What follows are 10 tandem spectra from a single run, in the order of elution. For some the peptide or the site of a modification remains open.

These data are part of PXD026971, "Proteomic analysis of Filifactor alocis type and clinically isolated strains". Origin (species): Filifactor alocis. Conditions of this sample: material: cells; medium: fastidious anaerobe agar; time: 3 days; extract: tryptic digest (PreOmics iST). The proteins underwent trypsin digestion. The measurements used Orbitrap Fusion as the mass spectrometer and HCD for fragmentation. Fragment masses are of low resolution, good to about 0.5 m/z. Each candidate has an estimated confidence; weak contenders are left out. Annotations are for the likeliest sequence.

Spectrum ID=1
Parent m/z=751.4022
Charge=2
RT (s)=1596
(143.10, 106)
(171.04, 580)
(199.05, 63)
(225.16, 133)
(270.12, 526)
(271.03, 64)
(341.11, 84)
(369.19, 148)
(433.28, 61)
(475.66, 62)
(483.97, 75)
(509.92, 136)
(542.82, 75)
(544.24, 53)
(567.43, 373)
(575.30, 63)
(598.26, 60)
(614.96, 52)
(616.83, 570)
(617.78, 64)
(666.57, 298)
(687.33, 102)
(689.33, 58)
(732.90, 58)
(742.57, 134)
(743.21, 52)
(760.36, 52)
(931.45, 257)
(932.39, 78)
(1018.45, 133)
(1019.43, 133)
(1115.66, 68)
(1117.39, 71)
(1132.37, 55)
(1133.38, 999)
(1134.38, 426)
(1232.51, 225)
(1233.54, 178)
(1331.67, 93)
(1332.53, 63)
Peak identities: y4 (433.28), y6 (575.30), y7 (689.33), y8 (760.36), y10 (931.45), y11 (1018.45), y11^2 (509.92), y12 (1133.38), y12^2 (567.43), y13 (1232.51), y13^2 (616.83), y14 (1331.67), y14^2 (666.57), b2 (171.04), b3 (270.12), b4 (369.19), a2 (143.10), a4 (341.11), precursor-H2O^2 (742.57), y10 iso1 (932.39), y12 iso1 (1134.38), y13 iso1 (1233.54), y14 iso1 (1332.53)
Proposed peptide: AVVVN[Deamidated]SGNANAATGKK (confidence 90%) / AVVVNSGN[Deamidated]ANAATGKK (confidence 5%)
Calculated mass: 1500.7896 Da
Cleavages seen: 9 of 15

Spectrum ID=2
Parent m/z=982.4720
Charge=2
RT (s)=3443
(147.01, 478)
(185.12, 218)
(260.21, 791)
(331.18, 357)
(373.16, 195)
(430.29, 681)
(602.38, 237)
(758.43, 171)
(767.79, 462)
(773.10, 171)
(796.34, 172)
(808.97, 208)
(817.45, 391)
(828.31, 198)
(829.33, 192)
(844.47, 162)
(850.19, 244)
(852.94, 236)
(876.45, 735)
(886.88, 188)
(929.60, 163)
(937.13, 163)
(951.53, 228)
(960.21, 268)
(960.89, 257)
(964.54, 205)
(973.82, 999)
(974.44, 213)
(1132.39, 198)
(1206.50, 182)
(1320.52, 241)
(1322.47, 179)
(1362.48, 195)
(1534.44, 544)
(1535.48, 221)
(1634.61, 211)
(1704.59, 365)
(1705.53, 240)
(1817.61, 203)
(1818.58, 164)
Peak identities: y1 (147.01), y2 (260.21), y3 (331.18), y4 (430.29), y6 (602.38), y8 (850.19), y9 (951.53), y12 (1206.50), y13 (1320.52), y16^2 (796.34), y17^2 (876.45), b3 (373.16), b7 (758.43), b13 (1362.48), b15 (1534.44), b17 (1704.59), b18 (1817.61), y11-NH3 (1132.39), a2 (185.12), precursor-H2O^2 (973.82), b15 iso1 (1535.48), b17 iso1 (1705.53), b18 iso1 (1818.58)
Proposed peptide: LVC[Carbamidomethyl]EAANGPTTPEGDVALK, carrying a sodium ion in place of a proton (+21.982 Da) at an undetermined site (confidence 90%)

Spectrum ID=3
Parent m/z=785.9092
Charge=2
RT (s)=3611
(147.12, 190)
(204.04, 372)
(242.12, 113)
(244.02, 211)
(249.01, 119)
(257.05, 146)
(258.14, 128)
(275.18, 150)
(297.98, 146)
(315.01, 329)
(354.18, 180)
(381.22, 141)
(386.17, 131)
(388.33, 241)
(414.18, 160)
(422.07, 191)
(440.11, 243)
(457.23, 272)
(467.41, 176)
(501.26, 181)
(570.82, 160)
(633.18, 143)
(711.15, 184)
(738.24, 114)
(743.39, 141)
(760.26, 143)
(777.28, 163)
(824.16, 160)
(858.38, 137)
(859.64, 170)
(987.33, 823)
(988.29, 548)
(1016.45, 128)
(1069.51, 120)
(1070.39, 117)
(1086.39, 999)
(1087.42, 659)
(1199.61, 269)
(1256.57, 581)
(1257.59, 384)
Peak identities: y1 (147.12), y2 (275.18), y3 (388.33), y4 (501.26), y6 (743.39), y7 (858.38), y8 (987.33), y9 (1086.39), y10 (1199.61), y11 (1256.57), b3 (315.01), y2-H2O (257.05), y9-NH3 (1069.51), b3-NH3 (297.98), b4-H2O (354.18), a5 (457.23), y8 iso1 (988.29), y9 iso1 (1087.42), y11 iso1 (1257.59)
Proposed peptide: AN[Deamidated]QGLVEDNQLIQK (confidence 90%) / ANQ[Deamidated]GLVEDNQLIQK (confidence 5%)
Calculated mass: 1569.7999 Da
Cleavages seen: 10 of 13

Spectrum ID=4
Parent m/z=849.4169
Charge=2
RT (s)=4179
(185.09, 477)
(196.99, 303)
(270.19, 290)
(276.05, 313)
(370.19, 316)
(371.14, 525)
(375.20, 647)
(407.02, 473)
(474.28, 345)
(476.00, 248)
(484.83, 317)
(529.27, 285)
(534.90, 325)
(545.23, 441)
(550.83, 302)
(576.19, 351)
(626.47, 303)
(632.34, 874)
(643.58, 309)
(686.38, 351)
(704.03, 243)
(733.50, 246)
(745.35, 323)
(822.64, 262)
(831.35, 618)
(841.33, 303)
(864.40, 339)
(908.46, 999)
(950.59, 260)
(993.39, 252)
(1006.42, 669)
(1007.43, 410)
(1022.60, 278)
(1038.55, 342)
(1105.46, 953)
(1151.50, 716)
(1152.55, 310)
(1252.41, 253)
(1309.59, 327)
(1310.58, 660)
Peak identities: y2 (276.05), y3 (375.20), y4 (474.28), y5 (545.23), y6 (632.34), y7 (745.35), y8 (908.46), y10 (1152.55), y12 (1310.58), b3-NH3 (270.19), b4-H2O (370.19), b4-NH3 (371.14), b6-NH3 (529.27), precursor-NH3^2 (841.33)
Proposed peptide: NATTGTN[Deamidated]EYISAVVEK (confidence 50%) / N[Deamidated]ATTGTNEYISAVVEK (confidence 40%)

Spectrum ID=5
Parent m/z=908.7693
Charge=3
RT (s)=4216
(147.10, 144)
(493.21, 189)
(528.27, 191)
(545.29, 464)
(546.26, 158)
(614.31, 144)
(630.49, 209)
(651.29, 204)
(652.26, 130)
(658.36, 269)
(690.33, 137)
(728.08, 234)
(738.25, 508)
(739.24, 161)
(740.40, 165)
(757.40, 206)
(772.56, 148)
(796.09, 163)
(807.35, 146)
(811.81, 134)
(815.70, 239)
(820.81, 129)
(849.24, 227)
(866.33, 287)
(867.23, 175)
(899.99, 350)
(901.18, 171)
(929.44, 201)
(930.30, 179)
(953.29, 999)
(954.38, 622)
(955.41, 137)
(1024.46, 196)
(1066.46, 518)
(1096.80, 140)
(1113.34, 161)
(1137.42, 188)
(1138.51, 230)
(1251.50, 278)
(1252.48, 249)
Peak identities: y1 (147.10), y4 (493.21), y6 (651.29), y7 (738.25), y8 (866.33), y9 (953.29), y10 (1066.46), y11 (1137.42), y12 (1251.50), b5 (545.29), b6 (658.36), b7 (757.40), b18^2 (929.44), y8-NH3 (849.24), b7-NH3 (740.40), b10-H2O or y20-H2O^2 (1024.46), b5 iso1 (546.26), y7 iso1 (739.24), y8 iso1 (867.23), y9 iso1 (954.38), y12 iso1 (1252.48)
Proposed peptide: TTDNIIVNNGDDTVNAISQSGTSMQK as its M+1 isotope (confidence 85%)
Calculated mass: 2722.2716 Da
Cleavages seen: 12 of 25

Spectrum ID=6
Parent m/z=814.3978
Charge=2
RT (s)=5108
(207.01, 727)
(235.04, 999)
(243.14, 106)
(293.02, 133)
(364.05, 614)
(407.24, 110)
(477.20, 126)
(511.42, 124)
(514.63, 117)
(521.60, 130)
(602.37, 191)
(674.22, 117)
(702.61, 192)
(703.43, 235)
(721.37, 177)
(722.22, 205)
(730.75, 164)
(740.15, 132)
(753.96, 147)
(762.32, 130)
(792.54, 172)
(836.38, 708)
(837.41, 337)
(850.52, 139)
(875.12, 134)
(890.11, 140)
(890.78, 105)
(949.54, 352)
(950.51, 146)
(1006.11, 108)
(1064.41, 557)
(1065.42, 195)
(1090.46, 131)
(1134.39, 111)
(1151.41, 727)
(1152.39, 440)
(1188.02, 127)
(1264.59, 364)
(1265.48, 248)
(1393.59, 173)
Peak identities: y3 (407.24), y6 (721.37), y7 (836.38), y8 (949.54), y9 (1064.41), y10 (1151.41), y11 (1264.59), y12 (1393.59), b2 (235.04), b3 (364.05), b4 (477.20), y2-NH3 (243.14), y10-NH3 (1134.39), b10-NH3 (1090.46), a2 (207.01), y7 iso1 (837.41), y8 iso1 (950.51), y9 iso1 (1065.42), y10 iso1 (1152.39), y11 iso1 (1265.48)
Proposed peptide: AYELSDIN[Deamidated]AENFIK (confidence 95%)
Calculated mass: 1626.7777 Da
Cleavages seen: 8 of 13

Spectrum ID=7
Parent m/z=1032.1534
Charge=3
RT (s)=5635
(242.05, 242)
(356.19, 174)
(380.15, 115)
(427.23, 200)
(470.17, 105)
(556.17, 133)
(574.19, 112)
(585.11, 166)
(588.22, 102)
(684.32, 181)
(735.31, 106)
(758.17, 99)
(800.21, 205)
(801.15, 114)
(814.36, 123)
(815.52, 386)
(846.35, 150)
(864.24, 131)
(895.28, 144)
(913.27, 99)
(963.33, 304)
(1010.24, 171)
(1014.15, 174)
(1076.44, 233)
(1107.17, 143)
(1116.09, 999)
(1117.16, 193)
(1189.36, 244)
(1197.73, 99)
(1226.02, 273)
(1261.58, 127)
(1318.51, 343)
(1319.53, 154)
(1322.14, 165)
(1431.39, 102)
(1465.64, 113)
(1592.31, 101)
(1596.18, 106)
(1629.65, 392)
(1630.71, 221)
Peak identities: y4 (470.17), y5 (585.11), y7 (800.21), y8 (963.33), y9 (1076.44), y10 (1189.36), y14 (1629.65), y14^2 (815.52), y20^2 (1116.09), y21^2 (1197.73), y22^2 (1226.02), b2 (242.05), b8 (864.24), y20-H2O^2 (1107.17), b5-NH3 (556.17), b8-H2O (846.35), y18^2 or b19^2 (1010.24), y23^2 or b12 (1261.58), y11 or b13 (1318.51), b27-H2O^2 or b14 (1465.64), y7 iso1 (801.15), y14 iso1 (1630.71)
Proposed peptide: QLMAEAGYPDGQGFPTIELLYNTN[Deamidated]EGHK (confidence 75%) / QLMAEAGYPDGQGFPTIELLYN[Deamidated]TNEGHK (confidence 20%)

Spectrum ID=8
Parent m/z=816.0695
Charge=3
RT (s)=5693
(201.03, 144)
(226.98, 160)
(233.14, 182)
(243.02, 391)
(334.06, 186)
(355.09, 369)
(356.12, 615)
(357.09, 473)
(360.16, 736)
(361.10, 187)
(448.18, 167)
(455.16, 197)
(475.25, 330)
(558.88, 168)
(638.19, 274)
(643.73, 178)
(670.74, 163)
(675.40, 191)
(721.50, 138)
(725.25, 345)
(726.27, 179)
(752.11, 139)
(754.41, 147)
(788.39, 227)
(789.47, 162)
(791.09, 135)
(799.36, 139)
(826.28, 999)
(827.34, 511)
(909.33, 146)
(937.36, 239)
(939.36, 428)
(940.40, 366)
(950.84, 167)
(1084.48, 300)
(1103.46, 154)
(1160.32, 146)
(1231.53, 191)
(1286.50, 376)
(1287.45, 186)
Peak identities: y3 (360.16), y4 (475.25), y5 (638.19), y6 (725.25), y7 (826.28), y8 (939.36), y11 (1286.50), y11^2 (643.73), b2 (243.02), b3 (356.12), b4 (455.16), b6 (675.40), b7 (788.39), b14^2 (754.41), y3 iso1 (361.10), y6 iso1 (726.27), y7 iso1 (827.34), y11 iso1 (1287.45)
Proposed peptide: NQLVGYLLSGDPSYITSYN[Deamidated]NAR (confidence 80%) / NQLVGYLLSGDPSYITSYNN[Deamidated]AR (confidence 20%)

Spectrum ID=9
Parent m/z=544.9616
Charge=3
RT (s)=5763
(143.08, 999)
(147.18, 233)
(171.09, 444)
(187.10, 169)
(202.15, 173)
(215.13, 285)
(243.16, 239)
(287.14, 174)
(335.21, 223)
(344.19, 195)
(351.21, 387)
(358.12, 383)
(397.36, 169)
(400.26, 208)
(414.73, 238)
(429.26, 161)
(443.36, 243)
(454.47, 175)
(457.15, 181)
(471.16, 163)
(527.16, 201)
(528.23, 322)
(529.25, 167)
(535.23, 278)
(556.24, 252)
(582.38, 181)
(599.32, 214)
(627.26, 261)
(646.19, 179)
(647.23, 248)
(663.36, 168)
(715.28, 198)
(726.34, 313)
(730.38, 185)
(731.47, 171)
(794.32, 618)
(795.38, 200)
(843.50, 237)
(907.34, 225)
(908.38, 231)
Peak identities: y1 (147.18), y3 (351.21), y5 (535.23), y6 (663.36), y7 (794.32), y8 (907.34), y8^2 (454.47), b2 (171.09), b5 (528.23), b6 (627.26), b7 (726.34), a2 (143.08), a6 (599.32), y7 iso1 (795.38)
Proposed peptide: AVLEDVVLMQALGM[Oxidation]K (confidence 99%)
Calculated mass: 1631.8627 Da
Cleavages seen: 9 of 14

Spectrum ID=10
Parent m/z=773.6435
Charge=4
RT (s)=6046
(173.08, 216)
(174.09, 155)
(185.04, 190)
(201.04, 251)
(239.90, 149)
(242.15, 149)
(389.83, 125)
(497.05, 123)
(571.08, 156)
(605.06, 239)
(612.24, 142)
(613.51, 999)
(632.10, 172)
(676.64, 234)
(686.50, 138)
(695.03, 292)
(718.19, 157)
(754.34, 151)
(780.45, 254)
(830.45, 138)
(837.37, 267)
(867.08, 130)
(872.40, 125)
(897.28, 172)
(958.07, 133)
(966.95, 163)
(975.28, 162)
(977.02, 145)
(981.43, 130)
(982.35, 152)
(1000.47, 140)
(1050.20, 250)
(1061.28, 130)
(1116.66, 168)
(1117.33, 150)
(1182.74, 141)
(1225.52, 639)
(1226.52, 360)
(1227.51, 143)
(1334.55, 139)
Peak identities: y6 (754.34), y8 (982.35), y10^2 (613.51), y13^2 (780.45), y14^2 (837.37), y15^2 (872.40), b2 (201.04), b6 (612.24), b9-NH3 (975.28), a2 (173.08), b5-H2O or b9^2 (497.05)
Proposed peptide: SLISNPGC[Carbamidomethyl]YPTASALGLYPFIDN[Deamidated]HLIEK (confidence 70%)